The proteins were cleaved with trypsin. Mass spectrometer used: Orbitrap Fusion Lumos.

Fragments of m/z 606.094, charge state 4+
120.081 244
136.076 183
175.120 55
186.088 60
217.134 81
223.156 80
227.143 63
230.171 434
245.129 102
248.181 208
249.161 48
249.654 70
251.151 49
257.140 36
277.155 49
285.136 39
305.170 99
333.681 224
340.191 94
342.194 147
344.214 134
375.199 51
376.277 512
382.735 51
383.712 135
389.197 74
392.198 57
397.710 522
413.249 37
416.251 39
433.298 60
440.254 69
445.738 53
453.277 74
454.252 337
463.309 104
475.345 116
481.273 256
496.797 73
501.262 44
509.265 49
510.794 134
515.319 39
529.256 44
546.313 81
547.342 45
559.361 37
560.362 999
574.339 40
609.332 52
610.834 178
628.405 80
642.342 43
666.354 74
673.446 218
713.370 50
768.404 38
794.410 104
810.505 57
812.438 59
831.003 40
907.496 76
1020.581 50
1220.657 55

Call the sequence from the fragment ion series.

Precursor neutral mass is 2420.347 Da (m/z 606.094, charge state 4+).

With water plus a proton (19.018) as the starting point, the y ladder from the C-terminus reads:
y1 376.277: +357.259 = K(+229.16)
y2 463.309: +87.032 = S
y3 560.362: +97.053 = P
y4 673.446: +113.084 = L/I
y5 810.505: +137.059 = H
MH+ exceeds the last y ion by 1610.85, corresponding to an unassigned stretch

b ladder, starting at 1.007 for a proton, read from the N-terminus:
b1 344.214: +343.207 = N with the terminal +229.16
b2 481.273: +137.059 = H
b3 609.332: +128.059 = Q
b4 666.354: +57.022 = G
b5 794.410: +128.056 = Q
b6 907.496: +113.086 = L/I
b7 1020.581: +113.085 = L/I
b9 1220.657: +200.076 = a gap that could be A + E

Between the cleavages of b 1220.657 and y 810.505, by the precursor mass: 391.20 = an unassigned stretch

That gives (+229.16)-NHQGQLL[200.076 Da][391.20 Da]HLPSK(+229.16); these steps do not settle the rest. Each L may be isoleucine.

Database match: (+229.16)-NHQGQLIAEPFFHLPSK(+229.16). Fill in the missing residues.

AE accounts for the 200.076 gap (calc. 200.080).
PFF accounts for the 391.20 gap (calc. 391.190).
Its calculated mass is 2420.337 Da, and the precursor gives 2420.347.

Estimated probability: 99%
Peak annotations: immonium F (120.08), int QG (186.09), int PF-28 (217.13), y2-18^2 (223.16), intact tag (230.17), int PF (245.13), int HL (251.15), int FH-28 (257.14), int FH (285.14), b3^2 (305.17), b4^2 (333.68), b1 (344.21), y1 (376.28), b5-17^2 (389.20), int PFF (392.20), b5^2 (397.71), b6-17^2 (445.74), a2 (453.28), b6^2 (454.25), y2 (463.31), b2 (481.27), b7^2 (510.79), int PFFH (529.26), b8^2 (546.31), y3 (560.36), b3 (609.33), b9^2 (610.83), int PFFHL (642.34), b4 (666.35), y4 (673.45), b5 (794.41), y5 (810.51), b6 (907.50), b7 (1020.58), b9 (1220.66)